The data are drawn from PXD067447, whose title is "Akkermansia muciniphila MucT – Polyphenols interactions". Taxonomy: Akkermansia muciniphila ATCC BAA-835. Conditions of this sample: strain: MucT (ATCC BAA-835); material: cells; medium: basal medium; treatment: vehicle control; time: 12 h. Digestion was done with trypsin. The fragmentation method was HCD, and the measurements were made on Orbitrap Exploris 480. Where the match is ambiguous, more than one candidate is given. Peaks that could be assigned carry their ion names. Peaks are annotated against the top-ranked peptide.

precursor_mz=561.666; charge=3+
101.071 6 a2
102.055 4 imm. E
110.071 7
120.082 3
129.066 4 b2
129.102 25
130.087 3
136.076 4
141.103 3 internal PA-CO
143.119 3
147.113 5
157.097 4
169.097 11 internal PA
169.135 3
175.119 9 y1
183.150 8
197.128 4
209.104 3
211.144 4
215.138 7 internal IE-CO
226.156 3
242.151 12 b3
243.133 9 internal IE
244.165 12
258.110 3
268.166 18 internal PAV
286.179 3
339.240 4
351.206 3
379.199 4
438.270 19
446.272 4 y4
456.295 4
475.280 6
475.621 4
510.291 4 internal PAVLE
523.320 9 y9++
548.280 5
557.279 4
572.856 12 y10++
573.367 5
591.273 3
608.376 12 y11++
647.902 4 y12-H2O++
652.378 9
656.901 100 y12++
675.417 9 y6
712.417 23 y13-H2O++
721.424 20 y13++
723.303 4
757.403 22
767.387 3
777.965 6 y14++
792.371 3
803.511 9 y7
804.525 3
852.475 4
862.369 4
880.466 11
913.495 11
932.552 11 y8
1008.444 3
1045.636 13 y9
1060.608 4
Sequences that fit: {"GAIEPAVLEKTKATVR": 0.99}
Mods: none
Calculated mass: 1681.9727 Da
Explained intensity: 57%
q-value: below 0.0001
Stretches of unproven order: G1-A2, T11-K12, A13-V15